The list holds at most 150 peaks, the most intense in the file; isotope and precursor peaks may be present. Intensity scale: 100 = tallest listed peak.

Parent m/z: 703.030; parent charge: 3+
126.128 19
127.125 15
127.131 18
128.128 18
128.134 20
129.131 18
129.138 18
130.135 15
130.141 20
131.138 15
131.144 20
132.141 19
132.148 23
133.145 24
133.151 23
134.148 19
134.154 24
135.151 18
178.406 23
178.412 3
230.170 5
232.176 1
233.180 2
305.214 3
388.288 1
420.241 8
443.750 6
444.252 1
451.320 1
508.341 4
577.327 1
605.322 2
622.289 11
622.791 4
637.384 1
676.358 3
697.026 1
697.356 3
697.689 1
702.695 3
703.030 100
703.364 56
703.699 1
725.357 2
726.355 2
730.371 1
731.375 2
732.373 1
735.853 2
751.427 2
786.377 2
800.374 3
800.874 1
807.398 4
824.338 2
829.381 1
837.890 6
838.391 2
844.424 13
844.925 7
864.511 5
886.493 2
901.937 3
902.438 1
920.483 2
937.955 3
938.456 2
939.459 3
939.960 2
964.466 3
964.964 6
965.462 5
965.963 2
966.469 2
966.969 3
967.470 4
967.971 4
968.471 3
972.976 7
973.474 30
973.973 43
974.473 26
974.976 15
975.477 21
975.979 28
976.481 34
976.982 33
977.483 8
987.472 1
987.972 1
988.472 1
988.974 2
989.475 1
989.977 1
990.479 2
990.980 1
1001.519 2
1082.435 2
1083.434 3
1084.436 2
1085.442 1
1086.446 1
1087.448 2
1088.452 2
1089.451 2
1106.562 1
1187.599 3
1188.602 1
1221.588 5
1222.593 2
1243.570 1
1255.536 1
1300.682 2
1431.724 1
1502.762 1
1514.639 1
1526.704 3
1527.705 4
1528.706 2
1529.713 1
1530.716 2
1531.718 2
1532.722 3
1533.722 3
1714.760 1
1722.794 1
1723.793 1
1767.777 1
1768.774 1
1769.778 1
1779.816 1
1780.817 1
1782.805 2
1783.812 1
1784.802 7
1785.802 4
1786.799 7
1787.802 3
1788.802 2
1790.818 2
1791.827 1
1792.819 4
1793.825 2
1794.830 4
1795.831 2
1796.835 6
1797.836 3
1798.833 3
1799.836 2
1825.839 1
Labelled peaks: y1 451.320, y2 508.341, y3 637.384, y4 751.427, y5 864.511, y6 1001.519, y7 1187.599, y8 1300.682, y9 1431.724, y10 1502.762, y12++ 844.424, b1 420.241, b3 605.322, b4 676.358, b5 807.398, b6 920.483, b7 1106.562, b8 1243.570, a3 577.327, parent-H2O+++ 697.026, parent-NH3+++ 697.356, parent+++ 703.030, whole tag 305.214, tag reporter 126.128, tag reporter 127.125, tag reporter 127.131, tag reporter 128.128, tag reporter 128.134, tag reporter 129.131, tag reporter 129.138, tag reporter 130.135, tag reporter 130.141, tag reporter 131.138, tag reporter 131.144, tag reporter 132.141, tag reporter 132.148, tag reporter 133.145, tag reporter 133.151, tag reporter 134.148, tag reporter 134.154, tag reporter 135.151, parent-NH3+++ 13C 697.689, parent+++ 13C 703.364, parent+++ 13C2 703.699, y12++ 13C 844.925, y7 13C 1188.602
What it could be:
  (tmtpro)-DGQAMLWDLNEGK(tmtpro) + a sodium ion in place of a proton (+21.982 Da) (site open)	good, 90%
Source protein: Small ribosomal subunit protein RACK1 (RACK1, P63244); Taxon: Homo sapiens

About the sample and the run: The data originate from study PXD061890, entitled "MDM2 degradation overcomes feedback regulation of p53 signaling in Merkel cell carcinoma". Sample organism: Homo sapiens. Digestion: trypsin. Fragmentation: HCD; instrument: Orbitrap Fusion Lumos.